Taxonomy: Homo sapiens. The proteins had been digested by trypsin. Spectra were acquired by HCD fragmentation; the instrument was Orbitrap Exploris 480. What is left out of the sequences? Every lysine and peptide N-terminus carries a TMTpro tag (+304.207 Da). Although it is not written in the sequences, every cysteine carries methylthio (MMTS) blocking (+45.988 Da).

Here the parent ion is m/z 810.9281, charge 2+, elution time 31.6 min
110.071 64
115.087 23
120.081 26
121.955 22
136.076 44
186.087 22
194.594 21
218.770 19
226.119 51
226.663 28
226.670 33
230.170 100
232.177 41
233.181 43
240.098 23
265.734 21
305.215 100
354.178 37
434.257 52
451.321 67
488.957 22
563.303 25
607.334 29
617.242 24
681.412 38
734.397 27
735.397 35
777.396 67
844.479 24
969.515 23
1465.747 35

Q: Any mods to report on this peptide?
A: No, none.

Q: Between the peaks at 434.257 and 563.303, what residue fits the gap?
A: They sit 129.046 apart, and that matches glutamate (E) (residue mass 129.043).

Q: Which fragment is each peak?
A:
136.076  imm. Y
305.215  cleaved tag
434.257  b1
451.321  y1
563.303  b2
681.412  y3
777.396  b4
844.479  y4

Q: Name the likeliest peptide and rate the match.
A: EEVDYTEK [99%]

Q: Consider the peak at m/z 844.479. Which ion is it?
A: m/z 844.479: y4, the last 4 residues (YTEK), charge 1+.

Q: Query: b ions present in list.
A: b1, b2 and b4.

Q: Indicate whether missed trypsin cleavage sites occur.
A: No missed cleavages.

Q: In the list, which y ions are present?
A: y1, y3 and y4.